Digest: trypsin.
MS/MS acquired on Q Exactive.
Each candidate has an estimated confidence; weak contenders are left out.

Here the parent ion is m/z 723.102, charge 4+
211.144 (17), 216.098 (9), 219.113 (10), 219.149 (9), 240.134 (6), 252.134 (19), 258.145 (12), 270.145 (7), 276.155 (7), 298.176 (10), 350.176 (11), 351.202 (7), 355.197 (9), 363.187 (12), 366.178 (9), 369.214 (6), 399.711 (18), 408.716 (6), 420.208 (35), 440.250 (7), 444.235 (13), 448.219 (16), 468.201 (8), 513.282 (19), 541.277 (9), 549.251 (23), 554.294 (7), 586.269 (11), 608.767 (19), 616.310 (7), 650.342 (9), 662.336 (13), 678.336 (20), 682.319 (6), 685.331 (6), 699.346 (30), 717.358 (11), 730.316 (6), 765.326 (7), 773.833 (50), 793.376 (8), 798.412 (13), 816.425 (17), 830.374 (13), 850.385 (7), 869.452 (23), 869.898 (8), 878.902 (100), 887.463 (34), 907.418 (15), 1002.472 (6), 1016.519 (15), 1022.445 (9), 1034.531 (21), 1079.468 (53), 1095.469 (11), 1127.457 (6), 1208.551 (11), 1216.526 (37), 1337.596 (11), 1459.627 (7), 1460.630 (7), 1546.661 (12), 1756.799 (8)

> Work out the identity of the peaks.
internal PI at 211.144; internal AF at 219.113; internal PAT-H2O at 252.134; y(2)-H2O at 258.145; internal PAT at 270.145; y(2) at 276.155; internal PIS at 298.176; internal PISG at 355.197; y(3) at 363.187; internal PATV at 369.214; y(4) at 420.208; internal PATVA at 440.250; b(4) at 448.219; internal SGWH at 468.201; internal PISGW at 541.277; y(5) at 549.251; y(16)+++ at 586.269; y(11)++ at 608.767; b(6) at 616.310; y(6) at 662.336; internal PISGWH at 678.336; b(7)-H2O at 699.346; b(7) at 717.358; y(13)++ at 730.316; y(14)-NH3++ at 765.326; y(14)++ at 773.833; y(7) at 793.376; b(8)-H2O at 798.412; b(8) at 816.425; y(15)++ at 830.374; b(9)-H2O at 869.452; y(16)-H2O++ at 869.898; y(16)++ at 878.902; b(9) at 887.463; y(8) at 907.418; b(10)-H2O at 1016.519; y(9) at 1022.445; b(10) at 1034.531; y(10) at 1079.468; y(11) at 1216.526; y(13) at 1459.627; y(13) M+1 at 1460.630; y(14) at 1546.661; y(16) at 1756.799

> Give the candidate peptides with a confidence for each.
IGYNPATVAFVPISGWHGDNMLEGSEK, confident